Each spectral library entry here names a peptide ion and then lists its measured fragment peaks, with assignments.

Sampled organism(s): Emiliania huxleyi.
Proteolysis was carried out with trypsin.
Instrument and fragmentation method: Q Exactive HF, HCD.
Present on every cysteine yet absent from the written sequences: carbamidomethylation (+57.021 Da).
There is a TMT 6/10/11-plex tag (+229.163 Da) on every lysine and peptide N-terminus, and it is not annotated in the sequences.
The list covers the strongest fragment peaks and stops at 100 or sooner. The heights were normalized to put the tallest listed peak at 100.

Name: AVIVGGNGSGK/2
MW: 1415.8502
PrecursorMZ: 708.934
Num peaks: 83
112.087 1
115.087 1
116.071 1
120.081 2
136.076 2
155.082 1
156.123 1
158.093 3
173.150 8
175.119 9
175.157 3
176.160 5
185.165 2
186.153 9
188.160 7
213.087 1
229.167 6
229.187 1
230.170 100 intact tag
246.156 6
247.197 2
248.181 6
263.192 1
272.209 1
273.213 24 a_1
287.192 1
300.204 3
301.207 64 b_1
301.244 1
313.208 1
313.244 2
315.259 4
317.202 2
331.218 2
343.254 6
344.194 1
344.214 2
345.197 4
349.174 1
349.244 1
351.190 1
359.213 2
372.281 19 a_2
376.276 14 y_1
377.238 1
399.273 2
399.291 2
400.276 63 b_2
415.251 1
433.297 11 y_2
442.322 3
446.245 3
471.314 1
485.365 7 a_3
507.257 1
512.357 1
512.376 1
513.360 32 b_3
520.330 4 y_3
571.365 2
577.351 7 y_4
584.433 1 a_4
612.429 9 b_4
633.285 2
650.320 1
669.451 3 b_5
691.393 2 y_5
700.418 1 precursor-17^2
726.471 1 b_6
748.414 3 y_6
788.411 2 y_7-17
805.436 13 y_7
812.520 1 a_7
840.515 1 b_7
845.363 2
886.492 1 y_8-18
904.506 12 y_8
984.567 1 b_9
1017.589 6 y_9
1116.657 3 y_10
1187.692 1
1259.729 1
1261.742 3
Reliability: 0.99

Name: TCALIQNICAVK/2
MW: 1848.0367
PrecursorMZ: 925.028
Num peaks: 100
100.097 1
100.104 2
110.072 2
115.087 1
120.081 5
136.076 7
139.087 2
141.102 1
155.082 3
167.082 2
169.097 2
169.134 2
171.077 1
173.150 12
175.119 6
175.157 5
176.160 8
183.113 1
185.092 4
186.153 9
188.160 12
198.088 2
203.082 1
204.080 2 CA-28 internal
213.087 2
224.103 6
225.099 2
226.082 2
229.155 1
229.167 7
230.170 100 intact tag
232.075 3 CA internal
243.109 1 QN internal
247.197 2
248.181 6
259.197 2
265.118 3
273.213 7
287.192 7
301.207 10
301.245 3
303.223 9 a_1
313.208 1
313.244 4
315.260 3
317.203 3
322.140 1
331.218 16 b_1
331.255 4
332.187 1
343.255 3
345.160 6 CAL internal
345.198 9
348.156 7
356.193 3 IQN internal
359.213 4
359.250 2 y_1-17
375.272 1
376.276 63 y_1
386.297 1
400.240 4
414.292 5
430.288 2
447.223 2
447.314 4
458.281 6
463.254 9 a_2
471.277 4
473.239 4 b_2-18
473.329 4
475.344 15 y_2
487.272 4
489.360 4
491.249 25 b_2
534.291 20 a_3
546.381 11 y_3
562.286 49 b_3
593.351 1
600.357 2
621.345 6
647.375 13 a_4
663.367 1
674.364 2
675.370 48 b_4
692.382 1
706.413 10 y_4
760.459 2 a_5
788.454 15 b_5
806.425 11
819.494 3 y_5
865.425 2
905.492 6
916.513 12 b_6
933.540 10 y_6
1004.566 1
1030.555 10 b_7
1044.571 4 y_7-17
1061.597 4 y_7
1143.643 3 b_8
1407.699 6
Reliability: 0.99

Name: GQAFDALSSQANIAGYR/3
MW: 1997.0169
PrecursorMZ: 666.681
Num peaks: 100
101.071 7 immonium Q
102.056 5
103.055 5
110.072 10
116.071 6
120.081 86 immonium F
136.076 35 immonium Y
141.066 6
141.102 8
147.077 6 SS-28 internal
155.082 5
157.061 8 SS-18 internal
157.134 5 AL-28 internal
158.093 14 y_1-17
159.077 5 DA-28 internal
159.092 5
169.097 6
175.072 6 SS internal
175.119 52 y_1
175.157 3
176.160 6
183.113 5 LS-18 internal
183.150 10
185.129 3 AL internal
186.088 8 AN internal
186.153 6
187.072 4 DA internal
187.108 4
188.160 3
193.097 9 GY-28 internal
197.129 3
198.088 5 SQ-18 internal
200.140 6 NI-28 internal
201.124 9 LS internal
211.144 5
212.103 5
216.098 11 SQ internal
221.092 3 GY internal
228.135 7 NI internal
229.167 5
230.170 100 intact tag
247.197 5
248.181 17
254.150 6
263.103 21 FD internal
273.213 3
287.192 10 b_1
290.147 7
297.120 7
299.172 5 ANI internal
301.208 5
301.244 5
304.219 4
313.244 3
315.260 6
317.182 5
317.203 5
321.156 5 y_2-17
329.239 6
331.218 3
334.140 9 AFD internal
343.255 9
358.229 3
374.696 5
376.276 42
378.178 4 y_3-17
382.209 3
387.256 6 a_2
395.204 27 y_3
415.250 34 b_2
430.286 3
447.313 23
449.215 7 y_4-17
458.294 11 a_3
461.281 4
466.241 38 y_4
469.262 4 b_3-17
486.288 71 b_3
508.261 7
520.256 3
520.755 6
544.330 5
560.360 8
570.290 5
579.324 11 y_5
600.335 5
605.309 5
633.356 13 b_4
676.343 5 y_6-17
693.368 14 y_6
748.383 78 b_5
764.405 18 y_7
819.421 39 b_6
892.463 6 y_8
932.504 6 b_7
979.494 6 y_9
983.436 3
1066.526 5 y_10
1408.826 5
1408.936 5
Reliability: 0.99

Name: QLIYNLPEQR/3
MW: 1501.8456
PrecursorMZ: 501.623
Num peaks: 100
101.071 2 immonium Q
110.072 2
112.087 4 immonium R-17
115.087 4
116.071 6
119.050 4
120.081 6
136.076 44 immonium Y
147.077 3
155.126 2
157.109 3 y_1-18
158.093 12 y_1-17
158.136 2
159.092 11
173.150 9
175.119 27 y_1
175.157 4
176.160 6
186.087 2
186.153 6
187.087 3
188.160 6
199.108 5
200.140 2
225.135 2
226.119 2
227.103 5
229.167 3
230.170 100 intact tag
233.092 2
247.197 3
248.181 33
259.140 3
262.151 6
265.140 6 y_4^2
268.141 3
273.213 19
278.114 6
286.151 6 y_2-17
299.192 2
301.208 4
301.244 2
303.178 25 y_2
315.260 14
317.203 18
326.222 2
330.234 7 a_1
343.255 23
346.177 2
351.190 9
355.162 2 PEQ internal
357.226 2
358.229 38 b_1
359.213 2
376.276 14
400.276 8
414.292 3
432.220 4 y_3
443.318 6 a_2
447.314 2
456.339 7
470.310 2
471.313 40 b_2
472.297 8
475.344 6
480.330 2
488.829 2
489.331 4
495.646 2
507.277 7
512.247 3 y_4-17
513.361 5
514.364 6
515.340 2
524.306 3
527.374 3
529.273 25 y_4
543.335 7
556.402 4 a_3
576.879 2
580.847 4
584.397 23 b_3
593.873 4
599.452 2
626.443 3
627.447 7
628.384 2
637.390 3
655.471 5
673.407 2
674.412 2
674.911 4
747.461 4 b_4
756.398 2 y_6
772.513 2
843.547 2
844.491 2
844.546 6
847.557 2
861.507 3 b_5
Reliability: 0.99

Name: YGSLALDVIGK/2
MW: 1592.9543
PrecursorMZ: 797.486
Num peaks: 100
101.071 2
102.055 2
110.072 3
115.087 3
116.071 2
120.081 8
136.076 16 immonium Y
141.102 3
155.082 4
157.134 2
158.093 3
159.077 2
159.092 3
167.082 3
169.097 3
169.134 3
173.092 2
173.150 8
175.119 8
175.157 2
176.160 7
181.061 2
183.113 2
183.150 5
185.129 2
186.153 6
187.071 2
187.108 2
188.160 9
197.129 3
199.108 2
201.087 3
201.124 2
211.108 2
211.144 2
213.087 3
226.119 2
228.134 2
229.119 2
229.167 3
230.170 100 intact tag
240.135 3
241.082 2
247.197 4
248.181 13
264.098 2
269.125 3
273.212 5
282.182 2
300.156 2 ALD internal
301.207 3
301.244 3
313.244 2
315.259 5
317.202 2
329.239 3
331.218 12
343.255 6
345.197 10
358.229 2
359.213 28
365.239 6 a_1
376.276 24 y_1
386.260 2
393.234 7 b_1
416.252 6
433.298 16 y_2
447.313 2
450.255 4 b_2
475.344 3
509.292 4 a_3
513.287 4
515.303 2
537.287 8 b_3
546.381 7 y_3
557.332 3
561.356 2
573.309 4
574.413 2
584.324 7
585.328 9
599.336 2
622.376 5 a_4
627.330 9
632.360 2 b_4-18
645.450 9 y_4
650.371 7 b_4
656.401 2
684.397 5
712.418 2
721.408 6 b_5
740.414 3
759.425 3
760.476 3 y_5
834.493 2 b_6
873.561 2 y_6
944.598 2 y_7
949.520 13 b_7
1048.586 2 b_8
1405.856 2
Reliability: 0.99